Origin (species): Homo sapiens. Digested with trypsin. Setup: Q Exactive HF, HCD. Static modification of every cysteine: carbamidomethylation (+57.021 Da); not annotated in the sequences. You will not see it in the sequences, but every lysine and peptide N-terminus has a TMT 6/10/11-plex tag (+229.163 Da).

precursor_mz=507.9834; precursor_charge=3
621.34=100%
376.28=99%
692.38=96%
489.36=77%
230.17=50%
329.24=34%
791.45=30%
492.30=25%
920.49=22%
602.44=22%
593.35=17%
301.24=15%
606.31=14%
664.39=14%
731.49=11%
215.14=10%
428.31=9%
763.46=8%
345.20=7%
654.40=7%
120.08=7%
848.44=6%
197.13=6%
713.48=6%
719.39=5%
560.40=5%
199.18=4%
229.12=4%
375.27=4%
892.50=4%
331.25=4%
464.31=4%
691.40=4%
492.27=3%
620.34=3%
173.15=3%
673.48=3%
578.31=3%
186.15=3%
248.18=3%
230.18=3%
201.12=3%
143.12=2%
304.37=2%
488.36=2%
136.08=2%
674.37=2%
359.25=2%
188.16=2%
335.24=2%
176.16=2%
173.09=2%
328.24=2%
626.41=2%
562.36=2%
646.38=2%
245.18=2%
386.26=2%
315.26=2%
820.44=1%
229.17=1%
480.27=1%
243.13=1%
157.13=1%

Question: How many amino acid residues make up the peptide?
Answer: It contains 9 residues.

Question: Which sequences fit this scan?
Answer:
- VYEAVELLK, probability 99%

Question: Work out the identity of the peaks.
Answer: Y immonium at 136.08 | int. VE-CO at 201.12 | int. EL-CO at 215.14 | int. VE at 229.12 | whole tag at 230.17 | int. EL at 243.13 | y2++ at 245.18 | a1 at 301.24 | b1 at 329.24 | y1-NH3 at 359.25 | y1 at 376.28 | a2 at 464.31 | y2 at 489.36 | b2 at 492.30 | a3 at 593.35 | y3 at 602.44 | b3 at 621.34 | a4 at 664.39 | b4-H2O at 674.37 | b4 at 692.38 | y4-H2O at 713.48 | y4 at 731.49 | a5 at 763.46 | b5 at 791.45 | a6 at 892.50 | b6 at 920.49

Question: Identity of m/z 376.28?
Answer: The ion y1 accounts for m/z 376.28: the last residue (K), charge 1+.

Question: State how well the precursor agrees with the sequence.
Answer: The calculated m/z comes out at 507.9813, for an error of +4.2 ppm.